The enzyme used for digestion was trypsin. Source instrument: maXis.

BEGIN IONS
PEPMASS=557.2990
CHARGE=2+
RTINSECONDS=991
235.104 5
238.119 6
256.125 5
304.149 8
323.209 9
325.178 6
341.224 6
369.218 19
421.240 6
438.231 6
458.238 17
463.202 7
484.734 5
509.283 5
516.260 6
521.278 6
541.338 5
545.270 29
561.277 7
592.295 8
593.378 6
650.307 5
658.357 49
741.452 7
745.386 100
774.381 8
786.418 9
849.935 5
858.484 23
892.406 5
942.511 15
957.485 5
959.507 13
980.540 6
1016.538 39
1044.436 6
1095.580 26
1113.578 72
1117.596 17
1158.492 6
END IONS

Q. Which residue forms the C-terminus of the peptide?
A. Arginine, i.e. R.

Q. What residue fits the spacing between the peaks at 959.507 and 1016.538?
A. For a gap of 57.031, the match is glycine (G), with residue mass 57.021.

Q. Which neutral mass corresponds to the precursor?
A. Neutral mass = 2 × (m/z − 1.00728) = 1112.583 Da.

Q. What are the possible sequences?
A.
1. PGTLSLSPGER (secure)

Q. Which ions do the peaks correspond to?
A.
458.24	y4
545.27	y5
658.36	y6
745.39	y7
858.48	y8
959.51	y9
1016.54	y10
256.13	b3
369.22	b4
238.12	b3-H2O
438.23	b5-H2O

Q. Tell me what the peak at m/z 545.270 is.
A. The peak at m/z 545.270 is assigned to y5, which represents the last 5 residues (SPGER), charge 1+.

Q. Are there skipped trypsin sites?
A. None.